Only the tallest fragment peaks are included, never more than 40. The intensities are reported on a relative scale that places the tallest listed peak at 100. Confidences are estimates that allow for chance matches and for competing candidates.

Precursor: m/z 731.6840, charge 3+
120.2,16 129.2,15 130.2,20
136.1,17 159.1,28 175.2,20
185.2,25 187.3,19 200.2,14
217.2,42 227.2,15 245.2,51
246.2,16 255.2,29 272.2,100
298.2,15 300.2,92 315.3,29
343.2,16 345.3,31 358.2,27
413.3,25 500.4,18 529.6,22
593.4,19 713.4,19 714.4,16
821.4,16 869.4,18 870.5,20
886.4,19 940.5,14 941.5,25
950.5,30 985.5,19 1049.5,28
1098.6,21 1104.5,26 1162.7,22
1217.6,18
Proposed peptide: DGNDYLAATITPQHLM[Oxidation]FNR
Assignment confidence: tentative
Observed mass: 2192.030 Da
Peak annotations: immonium F = 120.2, immonium Y = 136.1, y1 = 175.2, y2-NH3 = 272.2, b16-H2O++ = 870.5

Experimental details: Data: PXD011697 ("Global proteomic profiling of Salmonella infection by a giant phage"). Conditions of this sample: organism: Salmonella enterica serovar Typhimurium; material: cells; medium: M9CA medium with glucose. Digestion: trypsin. MS used: Orbitrap Fusion Lumos. Fragment tolerance: 0.5 m/z.